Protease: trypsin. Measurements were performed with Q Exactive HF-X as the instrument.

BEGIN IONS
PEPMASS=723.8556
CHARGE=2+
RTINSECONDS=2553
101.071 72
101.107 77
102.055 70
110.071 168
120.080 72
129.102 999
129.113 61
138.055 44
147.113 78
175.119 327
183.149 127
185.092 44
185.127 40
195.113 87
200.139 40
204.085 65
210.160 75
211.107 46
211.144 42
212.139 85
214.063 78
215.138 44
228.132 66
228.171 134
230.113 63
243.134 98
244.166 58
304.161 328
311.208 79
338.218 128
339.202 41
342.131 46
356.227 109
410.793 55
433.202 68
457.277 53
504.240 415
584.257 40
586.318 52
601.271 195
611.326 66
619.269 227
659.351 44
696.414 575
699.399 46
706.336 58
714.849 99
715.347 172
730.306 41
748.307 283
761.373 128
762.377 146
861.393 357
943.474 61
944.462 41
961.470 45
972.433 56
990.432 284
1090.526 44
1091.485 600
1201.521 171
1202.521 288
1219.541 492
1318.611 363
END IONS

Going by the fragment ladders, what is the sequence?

Precursor: m/z 723.8556; charge: 2+; neutral mass: 1445.697 Da.

y series, reading in from the C-terminus, initial value water plus a proton (19.018):
y1 175.119: +156.101 = R
y2 304.161: +129.042 = E
y3 433.202: +129.041 = E
y4 504.240: +71.038 = A
y5 619.269: +115.029 = D
y6 748.307: +129.038 = E
y7 861.393: +113.086 = L/I
y8 990.432: +129.039 = E
y9 1091.485: +101.053 = T
y10 1219.541: +128.056 = Q
y11 1318.611: +99.070 = V
What is left from the last y ion to MH+: 128.09 = K

b ions: N-terminus first, starting mass one proton (1.007):
b2 228.171: +227.164 = possibly K + V
b3 356.227: +128.056 = Q
b4 457.277: +101.050 = T
b5 586.318: +129.041 = E
b6 699.399: +113.081 = L/I
b8 943.474: +244.075 = possibly D + E, or M(+15.99) + P

The spectrum matches KVQTELEDAEER, whose calculated mass is 1445.700 Da. These steps cannot tell L from I.

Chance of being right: 99%
Ions assigned: y9 = 1091.485; y10 = 1219.541; y4 = 504.240; y11 = 1318.611; y7 = 861.393; y2 = 304.161; y1 = 175.119; y10-NH3 = 1202.521; y8 = 990.432; y6 = 748.307; y5 = 619.269; y10-H2O^2 = 601.271; prec-NH3^2 = 715.347; y10-H2O = 1201.521; b2 = 228.171; b3-H2O = 338.218; b3 = 356.227; prec-H2O^2 = 714.849; int. EL = 243.134; a1 = 101.107; b2-H2O = 210.160; immonium Q = 101.071; immonium E = 102.055; y3 = 433.202; int. VQ = 228.132; int. QT = 230.113; immonium R = 129.113; b8 = 943.474; y8-H2O = 972.433; b4 = 457.277; b5 = 586.318; b6 = 699.399; int. EL-CO = 215.138; b2-NH3 = 211.144; y6-H2O = 730.306; b3-NH3 = 339.202; int. VQ-CO = 200.139